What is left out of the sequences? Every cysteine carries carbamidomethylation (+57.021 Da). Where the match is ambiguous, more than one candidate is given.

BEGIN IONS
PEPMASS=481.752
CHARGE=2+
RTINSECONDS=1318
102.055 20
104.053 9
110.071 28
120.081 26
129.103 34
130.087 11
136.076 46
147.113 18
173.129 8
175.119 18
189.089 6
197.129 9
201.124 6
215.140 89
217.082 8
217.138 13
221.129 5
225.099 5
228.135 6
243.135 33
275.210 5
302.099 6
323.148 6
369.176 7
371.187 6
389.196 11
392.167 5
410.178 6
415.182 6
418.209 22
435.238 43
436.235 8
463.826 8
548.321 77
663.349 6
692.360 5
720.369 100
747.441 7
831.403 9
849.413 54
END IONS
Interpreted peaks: y6 (720.369), a2 (215.140), y4 (548.321), y7 (849.413), immonium Y (136.076), y3 (435.238), b2 (243.135), y3-NH3 (418.209), immonium E (102.055), y1 (175.119), y7-H2O (831.403), y5 (663.349), internal EGD (302.099), b4 (415.182)
Sequences that fit:
#1 LEGDIPYR | 0.99
Modified residues: none
Chemical formula: C43H67N11O14
Theoretical neutral mass: 961.4869 Da
Backbone bonds with an ion: 6 of 7
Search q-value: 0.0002
Precursor neutral mass: 961.489 Da

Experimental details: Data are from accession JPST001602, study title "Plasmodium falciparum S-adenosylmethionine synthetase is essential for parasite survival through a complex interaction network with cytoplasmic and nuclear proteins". For digestion, trypsin was used. The peptide ions were fragmented by HCD.